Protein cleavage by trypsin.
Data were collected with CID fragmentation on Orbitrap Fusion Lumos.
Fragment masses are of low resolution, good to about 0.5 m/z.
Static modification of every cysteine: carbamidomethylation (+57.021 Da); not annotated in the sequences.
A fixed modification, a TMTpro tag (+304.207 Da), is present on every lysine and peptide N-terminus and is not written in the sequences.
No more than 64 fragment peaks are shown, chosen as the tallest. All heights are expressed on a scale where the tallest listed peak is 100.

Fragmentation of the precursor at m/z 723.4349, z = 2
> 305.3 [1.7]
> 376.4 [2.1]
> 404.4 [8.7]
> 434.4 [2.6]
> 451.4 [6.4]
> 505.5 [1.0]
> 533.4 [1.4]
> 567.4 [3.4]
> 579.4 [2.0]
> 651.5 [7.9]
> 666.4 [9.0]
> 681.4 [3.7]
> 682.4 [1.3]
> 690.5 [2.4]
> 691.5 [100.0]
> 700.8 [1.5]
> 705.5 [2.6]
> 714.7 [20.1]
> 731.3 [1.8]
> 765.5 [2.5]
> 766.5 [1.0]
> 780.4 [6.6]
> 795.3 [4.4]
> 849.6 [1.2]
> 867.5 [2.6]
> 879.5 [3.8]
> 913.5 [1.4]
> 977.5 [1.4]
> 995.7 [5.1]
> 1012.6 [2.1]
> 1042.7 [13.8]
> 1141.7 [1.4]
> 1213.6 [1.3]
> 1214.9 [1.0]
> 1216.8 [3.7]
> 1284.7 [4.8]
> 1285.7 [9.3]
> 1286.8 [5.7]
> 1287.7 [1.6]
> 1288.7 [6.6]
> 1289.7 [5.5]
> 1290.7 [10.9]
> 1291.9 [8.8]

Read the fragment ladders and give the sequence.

The precursor m/z of 723.4349 at charge 2+ translates to a neutral mass of 1444.855 Da.

The y series goes from the C-terminus, and its starting value is water plus a proton (19.018):
y1 451.4: +432.4 = K(+304.21)
y2 579.4: +128.0 = Q
y3 666.4: +87.0 = S
y4 765.5: +99.1 = V
y5 879.5: +114.0 = N
y6 1042.7: +163.2 = Y
Delta mass, final y ion to intact peptide (MH+): 403.2 = V with the terminal +304.21

b ladder as read from the N-terminus, with a proton (1.007) as the base:
b1 404.4: +403.4 = V with the terminal +304.21
b2 567.4: +163.0 = Y
b3 681.4: +114.0 = N
b4 780.4: +99.0 = V
b5 867.5: +87.1 = S
b6 995.7: +128.2 = Q
Gap between the last b ion and the whole peptide (MH+, less water): 432.2 = K(+304.21)

The match is VYNVSQK (calculated mass 1444.854 Da).

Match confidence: very high, 99%
Annotation: prec-H2O 2+ at 714.7; y6 at 1042.7; y3 at 666.4; b1 at 404.4; b4 at 780.4; y1 at 451.4; b6 at 995.7; y5 at 879.5; b3 at 681.4; b2 at 567.4; y1-NH3 at 434.4; b5 at 867.5; y4 at 765.5; a1 at 376.4; y2 at 579.4; b3 isotope at 682.4; y4 isotope at 766.5